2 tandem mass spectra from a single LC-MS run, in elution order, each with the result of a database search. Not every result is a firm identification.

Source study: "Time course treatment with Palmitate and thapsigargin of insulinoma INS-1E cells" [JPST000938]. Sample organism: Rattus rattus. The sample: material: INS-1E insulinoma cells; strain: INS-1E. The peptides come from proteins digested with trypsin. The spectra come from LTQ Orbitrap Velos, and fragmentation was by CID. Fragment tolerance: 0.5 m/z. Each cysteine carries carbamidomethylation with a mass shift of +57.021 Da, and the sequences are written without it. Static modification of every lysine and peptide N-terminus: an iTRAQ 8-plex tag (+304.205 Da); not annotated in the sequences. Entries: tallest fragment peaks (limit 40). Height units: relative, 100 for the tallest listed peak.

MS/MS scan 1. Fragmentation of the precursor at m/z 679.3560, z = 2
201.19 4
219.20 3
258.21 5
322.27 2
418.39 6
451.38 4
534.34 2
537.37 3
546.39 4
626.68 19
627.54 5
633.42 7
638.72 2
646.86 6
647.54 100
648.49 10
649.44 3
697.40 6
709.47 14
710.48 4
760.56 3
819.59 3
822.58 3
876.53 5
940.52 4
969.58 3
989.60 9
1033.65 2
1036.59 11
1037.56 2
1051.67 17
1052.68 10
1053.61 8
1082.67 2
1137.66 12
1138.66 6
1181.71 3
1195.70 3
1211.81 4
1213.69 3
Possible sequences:
* LQDVFEM[Oxidation]R, 0.85
Backbone bonds with an ion: 6 of 7
Measured neutral mass: 1356.697 Da
Ions assigned: 322.27: y2, 451.38: y3, 697.40: y5, 940.52: y7, 418.39: b1, 546.39: b2, 760.56: b4, 1036.59: b6, 633.42: a3, 1037.56: b6 iso1

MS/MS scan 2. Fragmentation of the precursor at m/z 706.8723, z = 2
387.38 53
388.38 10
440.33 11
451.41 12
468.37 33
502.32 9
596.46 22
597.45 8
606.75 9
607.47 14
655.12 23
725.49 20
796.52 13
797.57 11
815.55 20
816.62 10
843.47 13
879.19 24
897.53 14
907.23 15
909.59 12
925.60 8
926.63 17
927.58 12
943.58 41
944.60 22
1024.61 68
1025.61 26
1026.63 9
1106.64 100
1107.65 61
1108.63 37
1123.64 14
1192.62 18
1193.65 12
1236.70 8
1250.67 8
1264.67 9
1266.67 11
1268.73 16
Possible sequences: none found
Measured neutral mass: 1411.730 Da